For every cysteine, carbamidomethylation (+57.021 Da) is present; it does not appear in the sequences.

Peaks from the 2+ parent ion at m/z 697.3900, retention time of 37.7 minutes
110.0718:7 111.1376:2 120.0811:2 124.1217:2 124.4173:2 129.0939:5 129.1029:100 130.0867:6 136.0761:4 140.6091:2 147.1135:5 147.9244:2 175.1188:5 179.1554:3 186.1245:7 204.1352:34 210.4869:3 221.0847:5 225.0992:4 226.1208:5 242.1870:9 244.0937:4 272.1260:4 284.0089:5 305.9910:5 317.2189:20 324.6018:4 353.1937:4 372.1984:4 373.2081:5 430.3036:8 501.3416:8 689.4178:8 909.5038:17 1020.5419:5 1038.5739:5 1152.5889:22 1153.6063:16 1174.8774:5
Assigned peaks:
ion	m/z
y1-H2O+	129.1029
y2+	204.1352
y11+	1152.5889
y3+	317.2189
y9+	909.5038
b2+	242.1870
y7+	689.4178
y5+	501.3416
y4+	430.3036
y2-H2O+	186.1245
y1-NH3+	130.0867
y10-NH3+	1020.5419
y1+	147.1135
int. STAL	373.2081
int. DQ	244.0937
immonium Y	136.0761
Putative peptide: LKDQGYSTALIGK (prob. 0.99)
Elemental formula: C62H104N16O20; Monoisotopic mass: 1392.7613 Da; Mass error: +3.0 ppm; Matched intensity: 72%; Bond coverage: 8 of 12; From protein: Steryl-sulfatase (STS, P08842); Taxon: Homo sapiens; Observed mass: 1392.765 Da; Stretches of unproven order: L1-K2, D3-Q4, G5-Y6, S7-T8

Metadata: Sample species: Homo sapiens. Fragmentation mode: HCD.